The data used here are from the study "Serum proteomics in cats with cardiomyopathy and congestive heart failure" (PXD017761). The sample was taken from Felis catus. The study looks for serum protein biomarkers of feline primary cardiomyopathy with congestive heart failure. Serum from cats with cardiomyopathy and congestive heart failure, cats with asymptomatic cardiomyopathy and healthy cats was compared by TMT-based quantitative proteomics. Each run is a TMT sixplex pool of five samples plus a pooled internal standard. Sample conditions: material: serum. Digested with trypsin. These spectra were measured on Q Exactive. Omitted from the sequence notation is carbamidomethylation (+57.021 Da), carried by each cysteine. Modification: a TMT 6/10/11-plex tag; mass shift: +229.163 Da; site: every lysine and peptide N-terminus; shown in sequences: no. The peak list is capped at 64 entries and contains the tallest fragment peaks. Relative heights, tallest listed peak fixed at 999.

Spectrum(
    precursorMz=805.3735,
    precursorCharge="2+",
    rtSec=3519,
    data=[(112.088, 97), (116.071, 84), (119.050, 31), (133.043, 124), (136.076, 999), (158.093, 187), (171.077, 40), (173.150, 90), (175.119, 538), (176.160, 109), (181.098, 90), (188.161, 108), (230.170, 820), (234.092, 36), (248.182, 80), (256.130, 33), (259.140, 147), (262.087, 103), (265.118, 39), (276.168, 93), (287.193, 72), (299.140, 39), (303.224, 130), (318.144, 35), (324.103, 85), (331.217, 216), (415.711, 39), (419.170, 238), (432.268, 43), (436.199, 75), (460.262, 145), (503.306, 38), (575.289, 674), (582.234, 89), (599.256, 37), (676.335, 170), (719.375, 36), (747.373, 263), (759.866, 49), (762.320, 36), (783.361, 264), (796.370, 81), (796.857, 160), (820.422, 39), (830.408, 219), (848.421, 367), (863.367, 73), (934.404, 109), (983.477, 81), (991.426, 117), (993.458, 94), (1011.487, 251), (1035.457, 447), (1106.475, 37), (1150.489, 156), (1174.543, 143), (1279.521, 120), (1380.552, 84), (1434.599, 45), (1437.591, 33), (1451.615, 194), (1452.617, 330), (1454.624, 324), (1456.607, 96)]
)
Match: TEDTATYYCTR [99%]
Mods: only the fixed ones
Molecular formula: C65[13C]4H105N16[15N]O25S
Monoisotopic mass: 1608.7293 Da
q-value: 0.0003
Precursor neutral mass: 1608.732 Da
Fragment ions: 112.088 (imm(R-NH3)); 133.043 (imm(C(cam))); 136.076 (imm(Y)); 158.093 (y1-NH3); 175.119 (y1); 230.170 (cleaved tag); 234.092 (int(CT-CO)); 259.140 (y2-NH3); 262.087 (int(CT)); 265.118 (int(TY)); 276.168 (y2); 303.224 (a1); 324.103 (int(YC)); 331.217 (b1); 419.170 (y3-NH3); 432.268 (a2); 436.199 (y3); 460.262 (b2); 575.289 (b3); 582.234 (y4-NH3); 599.256 (y4); 676.335 (b4); 719.375 (a5); 747.373 (b5); 762.320 (y5); 796.370 (precursor-H2O^2+); 796.857 (precursor-NH3^2+); 820.422 (a6); 830.408 (b6-H2O); 848.421 (b6); 863.367 (y6); 934.404 (y7); 993.458 (b7-H2O); 1011.487 (b7); 1035.457 (y8); 1150.489 (y9); 1174.543 (b8); 1279.521 (y10)